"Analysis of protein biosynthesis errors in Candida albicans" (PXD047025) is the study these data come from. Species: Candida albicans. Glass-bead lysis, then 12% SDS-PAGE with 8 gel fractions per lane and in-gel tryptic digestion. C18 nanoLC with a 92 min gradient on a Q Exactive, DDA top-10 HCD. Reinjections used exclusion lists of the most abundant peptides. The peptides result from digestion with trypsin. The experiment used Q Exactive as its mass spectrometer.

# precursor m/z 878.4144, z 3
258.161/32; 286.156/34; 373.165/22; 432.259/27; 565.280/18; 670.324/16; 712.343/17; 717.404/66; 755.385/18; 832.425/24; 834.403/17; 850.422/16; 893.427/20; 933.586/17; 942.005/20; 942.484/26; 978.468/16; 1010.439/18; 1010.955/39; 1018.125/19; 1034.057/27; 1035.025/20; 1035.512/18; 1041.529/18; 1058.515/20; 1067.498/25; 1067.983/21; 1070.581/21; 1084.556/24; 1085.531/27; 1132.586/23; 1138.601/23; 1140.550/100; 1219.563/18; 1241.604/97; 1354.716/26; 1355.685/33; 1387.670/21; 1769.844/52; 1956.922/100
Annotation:
y4: 432.26
y6: 717.40
y7: 832.43
y10: 1140.55
y11: 1241.60
y18++: 1010.44
b2: 286.16
y14-NH3++: 755.39
y16-CH4SO: 1769.84
a2: 258.16
Top hit: VWNTIGEC(cam)M(ox)ATLTGHNDWVSAVR
Probability: 90%
Alternatives: -
PTMs: carbamidomethylation on C8 and oxidation on M9; Chemical formula: C113H173N33O36S2; Monoisotopic mass: 2632.2162 Da; Intensity explained: 39%; Bonds covered: 7 of 22; Species: Candida albicans; Neutral mass: 2632.221 Da; Residues the ladder does not order: V1-W2, N3-I5, G6-L12, G14-N16, W18-V19, S20-R23